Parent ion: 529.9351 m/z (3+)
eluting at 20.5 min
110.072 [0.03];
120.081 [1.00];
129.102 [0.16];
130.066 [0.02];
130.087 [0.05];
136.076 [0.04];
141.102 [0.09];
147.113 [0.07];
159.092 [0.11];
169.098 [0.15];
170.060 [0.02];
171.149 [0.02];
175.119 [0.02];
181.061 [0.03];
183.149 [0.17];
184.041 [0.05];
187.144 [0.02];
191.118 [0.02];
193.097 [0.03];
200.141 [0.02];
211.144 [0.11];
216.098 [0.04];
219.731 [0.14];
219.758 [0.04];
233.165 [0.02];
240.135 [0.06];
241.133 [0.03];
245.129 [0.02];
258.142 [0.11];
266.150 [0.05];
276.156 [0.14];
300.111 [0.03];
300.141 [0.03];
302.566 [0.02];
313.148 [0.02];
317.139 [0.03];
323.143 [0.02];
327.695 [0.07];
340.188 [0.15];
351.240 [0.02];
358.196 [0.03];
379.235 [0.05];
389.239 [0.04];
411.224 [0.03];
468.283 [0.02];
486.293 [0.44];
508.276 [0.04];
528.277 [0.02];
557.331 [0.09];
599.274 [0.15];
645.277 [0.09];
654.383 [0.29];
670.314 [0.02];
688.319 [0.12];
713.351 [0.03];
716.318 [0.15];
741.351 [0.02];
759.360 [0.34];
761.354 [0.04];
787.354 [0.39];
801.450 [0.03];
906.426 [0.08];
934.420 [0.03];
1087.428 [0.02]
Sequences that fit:
1. C[Carbamidomethyl]RVNS[Formyl]AAFPAPIEK (85%)
Elemental formula: C69H110N20O21S
Theoretical neutral mass: 1586.7875 Da
Error: -2.5 ppm
Residues whose order the peaks leave open: C1-R2, V3-S5
Marked peaks:
- immonium F, 120.081
- y1-H2O, 129.102
- y1-NH3, 130.087
- internal PA-CO, 141.102
- y1, 147.113
- internal PA, 169.098
- internal PI-CO, 183.149
- internal PI, 211.144
- internal FP, 245.129
- y2-H2O, 258.142
- internal PAP, 266.150
- y2, 276.156
- b2-NH3, 300.111
- b2, 317.139
- b5²⁺, 323.143
- y6²⁺, 327.695
- internal PIE, 340.188
- internal PAPI, 379.235
- y3, 389.239
- internal APIE, 411.224
- y4-H2O, 468.283
- y4, 486.293
- internal PAPIE, 508.276
- y5, 557.331
- b5, 645.277
- y6, 654.383
- a6, 688.319
- b6, 716.318
- a7, 759.360
- b7, 787.354
- y7, 801.450
- a8, 906.426
- b8, 934.420

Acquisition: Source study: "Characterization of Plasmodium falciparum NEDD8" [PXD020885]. In terms of species, the sample is from Saccharomyces cerevisiae. The sample: strain: BY4741; material: anti-HA immunoprecipitate of cell lysate; genotype: rub1 deletion expressing HA-tagged yeast Rub1; treatment: anti-HA immunoprecipitation; medium: YPD; extract: in-gel tryptic digest. The protease used was trypsin. The spectra come from Q Exactive HF, and fragmentation was by HCD.